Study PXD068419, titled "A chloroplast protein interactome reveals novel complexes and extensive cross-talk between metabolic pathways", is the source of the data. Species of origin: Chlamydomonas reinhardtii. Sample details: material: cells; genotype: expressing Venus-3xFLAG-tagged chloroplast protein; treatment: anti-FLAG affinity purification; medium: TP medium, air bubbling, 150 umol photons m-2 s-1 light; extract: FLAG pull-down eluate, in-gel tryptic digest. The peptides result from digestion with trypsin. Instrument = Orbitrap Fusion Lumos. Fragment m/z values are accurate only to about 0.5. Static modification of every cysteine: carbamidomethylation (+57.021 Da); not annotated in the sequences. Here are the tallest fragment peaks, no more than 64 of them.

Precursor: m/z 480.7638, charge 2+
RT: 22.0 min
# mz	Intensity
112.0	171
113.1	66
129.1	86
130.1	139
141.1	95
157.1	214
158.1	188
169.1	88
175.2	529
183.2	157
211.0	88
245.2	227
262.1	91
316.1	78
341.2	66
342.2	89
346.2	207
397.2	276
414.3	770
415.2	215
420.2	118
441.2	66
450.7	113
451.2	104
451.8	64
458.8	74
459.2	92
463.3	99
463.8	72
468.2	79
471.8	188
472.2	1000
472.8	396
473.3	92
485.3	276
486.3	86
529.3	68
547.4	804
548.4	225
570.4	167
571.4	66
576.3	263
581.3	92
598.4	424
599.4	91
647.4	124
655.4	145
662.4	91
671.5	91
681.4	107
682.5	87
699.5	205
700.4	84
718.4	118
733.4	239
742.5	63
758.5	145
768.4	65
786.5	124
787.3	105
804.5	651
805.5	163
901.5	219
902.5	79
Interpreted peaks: 175.2 y1, 245.2 y2-NH3, 262.1 y2, 397.2 b4-NH3, 414.3 b4, 415.2 b4 13C, 468.2 b5-NH3, 472.2 p-H2O^2, 485.3 b5, 486.3 b5 13C, 529.3 y5-H2O, 547.4 y5, 548.4 y5 13C, 570.4 a6, 581.3 b6-NH3, 598.4 b6, 599.4 b6 13C, 662.4 y6, 671.5 a7, 681.4 b7-H2O, 699.5 b7, 700.4 b7 13C, 733.4 y7, 758.5 a8, 768.4 b8-H2O, 786.5 b8, 804.5 y8, 805.5 y8 13C
Ranked matches:
  RAADALTSR: 99%
Mods: none
Formula: C38H69N15O14
Calculated monoisotopic mass: 959.5148 Da
Explained intensity: 62%
Bond coverage: 8 of 8
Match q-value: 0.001
Residues whose order the peaks leave open: none